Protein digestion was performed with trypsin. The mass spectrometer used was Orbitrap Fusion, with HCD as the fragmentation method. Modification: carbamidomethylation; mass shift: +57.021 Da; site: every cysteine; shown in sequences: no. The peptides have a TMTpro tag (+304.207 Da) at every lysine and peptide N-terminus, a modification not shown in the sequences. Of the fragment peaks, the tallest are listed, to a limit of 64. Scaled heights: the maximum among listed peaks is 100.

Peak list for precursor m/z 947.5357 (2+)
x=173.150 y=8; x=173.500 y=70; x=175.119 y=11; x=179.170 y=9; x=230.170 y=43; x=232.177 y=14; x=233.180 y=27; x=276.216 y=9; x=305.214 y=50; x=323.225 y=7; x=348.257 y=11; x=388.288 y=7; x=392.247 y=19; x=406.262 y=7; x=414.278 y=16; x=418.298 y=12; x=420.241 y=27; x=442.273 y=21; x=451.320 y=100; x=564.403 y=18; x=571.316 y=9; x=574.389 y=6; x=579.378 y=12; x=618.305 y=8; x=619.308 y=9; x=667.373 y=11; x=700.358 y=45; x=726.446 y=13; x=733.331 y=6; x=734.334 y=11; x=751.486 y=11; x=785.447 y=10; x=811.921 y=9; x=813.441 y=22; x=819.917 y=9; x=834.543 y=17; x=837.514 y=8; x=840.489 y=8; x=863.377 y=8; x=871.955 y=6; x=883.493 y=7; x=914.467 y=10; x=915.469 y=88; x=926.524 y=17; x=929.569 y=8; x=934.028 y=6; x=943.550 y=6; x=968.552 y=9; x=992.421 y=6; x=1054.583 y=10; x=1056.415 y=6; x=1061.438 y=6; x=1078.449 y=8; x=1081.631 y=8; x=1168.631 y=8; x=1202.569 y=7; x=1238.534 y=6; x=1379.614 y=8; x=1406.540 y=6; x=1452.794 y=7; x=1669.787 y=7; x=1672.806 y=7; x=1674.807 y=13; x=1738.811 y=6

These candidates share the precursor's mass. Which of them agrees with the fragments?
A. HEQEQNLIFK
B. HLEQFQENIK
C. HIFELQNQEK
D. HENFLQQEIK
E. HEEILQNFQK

The peptide is HEEILQNFQK (E).

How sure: almost certain
Interpreted peaks: 451.320 (y_1), 579.378 (y_2), 726.446 (y_3), 840.489 (y_4), 968.552 (y_5), 1081.631 (y_6), 1452.794 (y_9), 442.273 (b_1), 571.316 (b_2), 700.358 (b_3), 813.441 (b_4), 926.524 (b_5), 1054.583 (b_6), 1168.631 (b_7), 414.278 (a_1), 785.447 (a_4), 305.214 (whole tag)